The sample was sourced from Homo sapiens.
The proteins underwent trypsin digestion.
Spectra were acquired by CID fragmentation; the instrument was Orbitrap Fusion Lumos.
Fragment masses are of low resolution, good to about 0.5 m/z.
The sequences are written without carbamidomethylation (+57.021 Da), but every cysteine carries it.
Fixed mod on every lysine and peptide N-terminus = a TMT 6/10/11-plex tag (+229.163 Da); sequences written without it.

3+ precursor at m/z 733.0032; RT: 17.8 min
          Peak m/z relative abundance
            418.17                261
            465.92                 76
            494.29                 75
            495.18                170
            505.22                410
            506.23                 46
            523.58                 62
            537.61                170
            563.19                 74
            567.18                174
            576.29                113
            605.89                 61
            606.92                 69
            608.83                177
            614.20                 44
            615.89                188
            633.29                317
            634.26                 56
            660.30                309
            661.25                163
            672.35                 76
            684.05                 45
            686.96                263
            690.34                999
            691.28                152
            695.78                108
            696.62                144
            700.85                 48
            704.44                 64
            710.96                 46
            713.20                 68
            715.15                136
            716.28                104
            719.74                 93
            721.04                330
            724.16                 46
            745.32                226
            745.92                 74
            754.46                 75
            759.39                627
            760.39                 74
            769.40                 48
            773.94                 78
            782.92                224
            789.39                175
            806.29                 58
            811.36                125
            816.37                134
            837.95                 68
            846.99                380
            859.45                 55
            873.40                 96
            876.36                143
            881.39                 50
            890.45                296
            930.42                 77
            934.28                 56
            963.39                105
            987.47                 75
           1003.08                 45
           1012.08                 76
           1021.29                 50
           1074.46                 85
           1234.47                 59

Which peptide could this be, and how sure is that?
1. GGCGVVGGGGSCSSVGGASGGER 99%

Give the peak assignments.
690.34  y8
759.39  b6
505.22  y5
846.99  b18²⁺
633.29  y7
660.30  b5
890.45  b19²⁺
418.17  y4
745.32  b15-H2O²⁺
782.92  b16²⁺
608.83  b12-H2O²⁺
789.39  y9
537.61  b11²⁺
876.36  y10
816.37  b7
811.36  b17²⁺
576.29  y6
695.78  b14-H2O²⁺
963.39  y11
873.40  b8
719.74  y17²⁺
1074.46  b11
773.94  b16-H2O²⁺
930.42  b9
1012.08  b22²⁺
672.35  y8-H2O
754.46  b15²⁺
987.47  b10
837.95  b18-H2O²⁺
605.89  y13²⁺
1234.47  b12
859.45  y10-NH3
881.39  b19-H2O²⁺
769.40  y18²⁺
506.23  y5 13C

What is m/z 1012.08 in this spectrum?
The ion observed at m/z 1012.08 is b22²⁺. It represents the first 22 residues (GGCGVVGGGGSCSSVGGASGGE), charge 2+.

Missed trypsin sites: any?
No.

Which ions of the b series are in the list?
b5, b6, b7, b8, b9, b10, b11, b12, b15, b16, b17, b18, b19 and b22.

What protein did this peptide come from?
Zinc finger protein 609 (ZNF609, O15014), residues 1327 to 1349.